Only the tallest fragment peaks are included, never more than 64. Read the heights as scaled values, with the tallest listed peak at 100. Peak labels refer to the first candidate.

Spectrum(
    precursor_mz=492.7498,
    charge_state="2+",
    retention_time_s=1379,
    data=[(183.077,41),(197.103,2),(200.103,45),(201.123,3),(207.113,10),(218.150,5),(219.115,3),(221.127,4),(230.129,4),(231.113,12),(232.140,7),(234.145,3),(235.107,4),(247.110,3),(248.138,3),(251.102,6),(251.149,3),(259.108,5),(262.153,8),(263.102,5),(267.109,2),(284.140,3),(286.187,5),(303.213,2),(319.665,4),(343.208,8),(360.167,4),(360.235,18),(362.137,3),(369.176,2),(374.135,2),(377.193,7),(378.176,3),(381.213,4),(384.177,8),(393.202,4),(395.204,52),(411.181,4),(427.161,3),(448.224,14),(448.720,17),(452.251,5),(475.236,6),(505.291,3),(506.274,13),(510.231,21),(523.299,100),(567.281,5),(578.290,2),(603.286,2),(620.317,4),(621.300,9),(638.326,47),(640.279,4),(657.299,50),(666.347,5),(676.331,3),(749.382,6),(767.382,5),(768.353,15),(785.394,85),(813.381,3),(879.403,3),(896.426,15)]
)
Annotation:
| m/z | ion |
|---|---|
| 303.213 | y2 |
| 360.235 | y3 |
| 523.299 | y4 |
| 262.153 | y4++ |
| 638.326 | y5 |
| 319.665 | y5++ |
| 785.394 | y6 |
| 393.202 | y6++ |
| 200.103 | b2 |
| 286.187 | y2-NH3 |
| 343.208 | y3-NH3 |
| 505.291 | y4-H2O |
| 506.274 | y4-NH3 |
| 620.317 | y5-H2O |
| 621.300 | y5-NH3 |
| 767.382 | y6-H2O |
| 896.426 | y7-NH3 |
| 448.224 | y7-H2O++ |
| 448.720 | y7-NH3++ |
| 183.077 | b2-NH3 |
| 411.181 | b7-NH3++ |
| 235.107 | FD-CO internal |
| 263.102 | FD internal |
| 377.193 | YGR internal |
Sequence: AQFDYGRK
Certainty: very strong
Mods: none | Calculated monoisotopic mass: 983.4825 Da | Precursor error: +2.6 ppm | Share of listed intensity explained: 62% | Cleavages seen: 5 of 7 | Measured neutral mass: 983.485 Da | Peptide ends: one end was not made by the enzyme | Stretches of unproven order: A1-Q2, R7-K8

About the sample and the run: For digestion, trypsin was used. Fragmentation by HCD; spectra measured on Q Exactive.